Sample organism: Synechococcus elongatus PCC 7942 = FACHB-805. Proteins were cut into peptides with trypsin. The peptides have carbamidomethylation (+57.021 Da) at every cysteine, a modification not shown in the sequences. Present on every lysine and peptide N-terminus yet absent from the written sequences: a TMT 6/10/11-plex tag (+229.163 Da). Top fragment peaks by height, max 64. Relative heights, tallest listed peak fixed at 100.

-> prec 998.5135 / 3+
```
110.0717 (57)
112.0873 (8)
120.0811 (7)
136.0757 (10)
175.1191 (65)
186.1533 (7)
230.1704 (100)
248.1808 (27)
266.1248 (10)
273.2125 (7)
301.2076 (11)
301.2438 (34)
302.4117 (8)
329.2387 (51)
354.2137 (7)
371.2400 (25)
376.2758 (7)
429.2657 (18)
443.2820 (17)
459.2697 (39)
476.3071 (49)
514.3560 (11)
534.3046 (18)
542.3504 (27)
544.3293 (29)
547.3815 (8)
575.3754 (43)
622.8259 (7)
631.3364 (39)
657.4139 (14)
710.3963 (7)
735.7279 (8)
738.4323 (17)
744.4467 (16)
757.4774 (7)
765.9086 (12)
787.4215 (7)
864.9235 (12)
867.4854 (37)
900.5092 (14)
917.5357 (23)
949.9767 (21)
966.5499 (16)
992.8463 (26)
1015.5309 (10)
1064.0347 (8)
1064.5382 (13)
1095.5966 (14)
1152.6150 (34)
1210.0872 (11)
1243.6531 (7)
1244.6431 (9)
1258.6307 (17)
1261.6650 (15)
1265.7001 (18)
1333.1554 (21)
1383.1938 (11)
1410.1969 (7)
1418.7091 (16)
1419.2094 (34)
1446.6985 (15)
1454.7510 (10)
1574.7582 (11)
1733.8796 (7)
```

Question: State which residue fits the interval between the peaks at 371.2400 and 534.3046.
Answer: Gap: 163.0646 | Match: tyrosine (Y) | Residue mass: 163.0633

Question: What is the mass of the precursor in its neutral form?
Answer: 2992.519 Da, i.e. (m/z − 1.00728) × 3.

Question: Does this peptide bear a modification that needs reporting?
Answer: No reportable modification.

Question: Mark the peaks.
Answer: whole tag = 230.1704, y1 = 175.1191, imm. H = 110.0717, b1 = 329.2387, b2 = 476.3071, b3 = 575.3754, y7²⁺ = 459.2697, y10²⁺ = 631.3364, b5 = 867.4854, b8 = 1152.6150, a1 = 301.2438, parent-NH3³⁺ = 992.8463, y3 = 371.2400, y7 = 917.5357, y22²⁺ = 1333.1554, y16²⁺ = 949.9767, y4 = 534.3046, b9 = 1265.7001, b4 = 738.4323, b6 = 966.5499, y10 = 1261.6650, y12-NH3 = 1446.6985, y7-NH3 = 900.5092, b7 = 1095.5966, y18²⁺ iso1 = 1064.5382, y14²⁺ = 864.9235, b11²⁺ = 765.9086, y13-NH3 = 1574.7582, y20²⁺ = 1210.0872, imm. Y = 136.0757, internal HQ = 266.1248, y8-NH3 = 1015.5309, y10-NH3 = 1244.6431, imm. R-NH3 = 112.0873, y18²⁺ = 1064.0347, a3 = 547.3815, imm. F = 120.0811, y3-NH3 = 354.2137, y10-H2O = 1243.6531, y10-NH3²⁺ = 622.8259, y6-NH3 = 787.4215

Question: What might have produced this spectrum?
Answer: VFVYEVEGLHQSDQTDLNRYPVR
Confidence: near certain, 99%

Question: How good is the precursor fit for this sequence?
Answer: The computed m/z is 998.5155; the error is therefore -2.0 ppm.